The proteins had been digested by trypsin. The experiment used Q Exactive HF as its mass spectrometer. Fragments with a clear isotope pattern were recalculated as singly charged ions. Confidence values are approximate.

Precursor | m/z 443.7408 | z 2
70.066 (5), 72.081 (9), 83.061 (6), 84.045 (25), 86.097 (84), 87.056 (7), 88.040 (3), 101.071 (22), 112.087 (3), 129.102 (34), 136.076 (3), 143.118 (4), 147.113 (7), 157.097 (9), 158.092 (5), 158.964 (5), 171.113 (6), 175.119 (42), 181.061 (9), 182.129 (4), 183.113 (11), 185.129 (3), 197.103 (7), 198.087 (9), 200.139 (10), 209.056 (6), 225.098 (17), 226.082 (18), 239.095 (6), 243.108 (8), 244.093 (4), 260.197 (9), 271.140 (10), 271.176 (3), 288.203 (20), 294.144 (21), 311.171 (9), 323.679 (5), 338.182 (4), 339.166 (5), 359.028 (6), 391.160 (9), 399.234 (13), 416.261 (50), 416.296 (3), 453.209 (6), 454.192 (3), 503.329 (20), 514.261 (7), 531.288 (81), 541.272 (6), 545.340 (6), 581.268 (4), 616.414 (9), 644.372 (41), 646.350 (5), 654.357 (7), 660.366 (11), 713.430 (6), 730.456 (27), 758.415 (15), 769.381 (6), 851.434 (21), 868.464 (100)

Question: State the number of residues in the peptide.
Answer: 7 residues.

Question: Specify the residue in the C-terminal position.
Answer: Residue: arginine (R).

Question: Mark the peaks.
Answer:
175.119: y(1)
288.203: y(2)
416.261: y(3)
531.288: y(4)
644.372: y(5)
758.415: y(6)
243.108: b(2)
158.092: y(1)-NH3
271.176: y(2)-NH3
399.234: y(3)-NH3
514.261: y(4)-NH3
225.098: b(2)-H2O
226.082: b(2)-NH3
338.182: b(3)-H2O
339.166: b(3)-NH3
453.209: b(4)-H2O
454.192: b(4)-NH3
581.268: b(5)-H2O
101.071: a(1)
244.093: internal-DQ
84.045: immonium Q-NH3
86.097: immonium L/I
87.056: immonium N
88.040: immonium D
112.087: immonium R-NH3

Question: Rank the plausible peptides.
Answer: QNIDQIR, firm

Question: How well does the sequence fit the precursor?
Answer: +0.2 ppm, based on a calculated m/z of 443.7407.